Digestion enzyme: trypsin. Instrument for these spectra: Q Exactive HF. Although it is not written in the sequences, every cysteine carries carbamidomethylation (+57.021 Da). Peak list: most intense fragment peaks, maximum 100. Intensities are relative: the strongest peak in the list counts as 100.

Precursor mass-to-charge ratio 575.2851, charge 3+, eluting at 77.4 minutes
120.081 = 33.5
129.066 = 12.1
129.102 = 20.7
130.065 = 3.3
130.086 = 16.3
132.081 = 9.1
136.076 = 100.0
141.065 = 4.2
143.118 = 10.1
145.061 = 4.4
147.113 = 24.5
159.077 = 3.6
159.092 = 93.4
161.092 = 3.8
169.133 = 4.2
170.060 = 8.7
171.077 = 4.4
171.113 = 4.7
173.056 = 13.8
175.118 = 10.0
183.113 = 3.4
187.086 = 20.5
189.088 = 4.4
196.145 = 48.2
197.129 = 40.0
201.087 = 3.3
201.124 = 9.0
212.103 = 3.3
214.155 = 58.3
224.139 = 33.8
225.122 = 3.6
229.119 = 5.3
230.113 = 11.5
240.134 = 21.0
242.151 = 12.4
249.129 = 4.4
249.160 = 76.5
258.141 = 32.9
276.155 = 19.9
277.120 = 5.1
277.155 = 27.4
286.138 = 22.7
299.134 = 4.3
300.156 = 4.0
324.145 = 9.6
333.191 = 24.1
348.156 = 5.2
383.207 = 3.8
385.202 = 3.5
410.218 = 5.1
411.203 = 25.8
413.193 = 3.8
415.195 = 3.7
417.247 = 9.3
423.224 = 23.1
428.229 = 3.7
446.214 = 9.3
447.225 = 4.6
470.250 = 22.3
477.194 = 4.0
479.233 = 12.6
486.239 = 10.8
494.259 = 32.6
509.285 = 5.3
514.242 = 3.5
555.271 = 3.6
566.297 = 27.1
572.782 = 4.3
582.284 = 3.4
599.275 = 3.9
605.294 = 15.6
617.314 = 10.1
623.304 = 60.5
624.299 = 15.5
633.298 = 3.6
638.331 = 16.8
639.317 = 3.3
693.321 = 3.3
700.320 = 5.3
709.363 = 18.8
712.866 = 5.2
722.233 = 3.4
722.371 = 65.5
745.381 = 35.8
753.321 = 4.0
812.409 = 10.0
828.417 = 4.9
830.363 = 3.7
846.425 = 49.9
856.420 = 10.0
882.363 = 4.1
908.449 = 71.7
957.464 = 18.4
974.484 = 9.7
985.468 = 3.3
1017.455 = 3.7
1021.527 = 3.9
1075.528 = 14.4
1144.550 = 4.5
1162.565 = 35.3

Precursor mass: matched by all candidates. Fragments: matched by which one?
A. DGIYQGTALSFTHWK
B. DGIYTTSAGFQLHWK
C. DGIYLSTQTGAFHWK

It's C: DGIYLSTQTGAFHWK. The b and y ion matches total 6 for A, 6 for B and 12 for C.

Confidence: high, 99%
Matched peaks: immonium F at 120.081, y1-18 at 129.102, y1-17 at 130.086, immonium Y at 136.076, a2 at 145.061, y1 at 147.113, immonium W at 159.092, b2 at 173.056, int(TGA-18) at 212.103, int(TGA) at 230.113, a3 at 258.141, b3 at 286.138, y2 at 333.191, int(GAFH) at 413.193, y3 at 470.250, y8-17(2+) at 479.233, y10-18(2+) at 572.782, y4 at 617.314, y11(2+) at 638.331, y6 at 745.381, y7-18 at 828.417, y7 at 846.425, y8-17 at 957.464, y8 at 974.484, y9 at 1075.528, y10-18 at 1144.550, y10 at 1162.565